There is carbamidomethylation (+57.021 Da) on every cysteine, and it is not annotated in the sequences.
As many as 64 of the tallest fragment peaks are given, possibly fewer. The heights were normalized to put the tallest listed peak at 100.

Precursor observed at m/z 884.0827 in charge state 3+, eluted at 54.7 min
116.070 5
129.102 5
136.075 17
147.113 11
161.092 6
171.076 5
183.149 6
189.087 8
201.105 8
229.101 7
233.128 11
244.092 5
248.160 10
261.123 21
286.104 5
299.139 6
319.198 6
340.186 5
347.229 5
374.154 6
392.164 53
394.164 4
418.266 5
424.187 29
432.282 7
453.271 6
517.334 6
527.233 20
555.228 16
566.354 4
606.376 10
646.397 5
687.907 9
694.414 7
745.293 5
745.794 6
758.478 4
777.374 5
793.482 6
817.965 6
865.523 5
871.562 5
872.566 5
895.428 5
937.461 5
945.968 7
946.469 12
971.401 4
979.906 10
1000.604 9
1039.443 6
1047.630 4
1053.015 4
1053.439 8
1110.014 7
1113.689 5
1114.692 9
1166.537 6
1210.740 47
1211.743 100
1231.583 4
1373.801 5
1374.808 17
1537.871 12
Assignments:
  946.47 y17^2+i
  147.11 y1
  248.16 y2
  189.09 b2
  945.97 y17^2
  432.28 y4
  161.09 a2
  319.20 y3
  116.07 y2-NH3^2
  129.10 y1-H2O
  171.08 b2-H2O
  937.46 y17-NH3^2
  286.10 b3-H2O
  1053.02 y19^2
  1231.58 y22^2
Best match: STDQNDVTLFSGADQNLNFILATK, carrying a calcium ion in place of two protons (+37.947 Da) at an undetermined site 0.40
Observed mass: 2649.226 Da

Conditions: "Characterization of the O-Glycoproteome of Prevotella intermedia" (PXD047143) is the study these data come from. The specimen is from Prevotella intermedia ATCC 25611 = DSM 20706. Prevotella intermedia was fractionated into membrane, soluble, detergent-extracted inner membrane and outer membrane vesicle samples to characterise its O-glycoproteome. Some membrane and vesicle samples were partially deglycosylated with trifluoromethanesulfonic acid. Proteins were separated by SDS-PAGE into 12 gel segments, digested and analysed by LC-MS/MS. Experimental condition: strain: ATCC 25611. Proteolytic enzyme: trypsin. Tandem mass spectra were obtained on Orbitrap Fusion Lumos.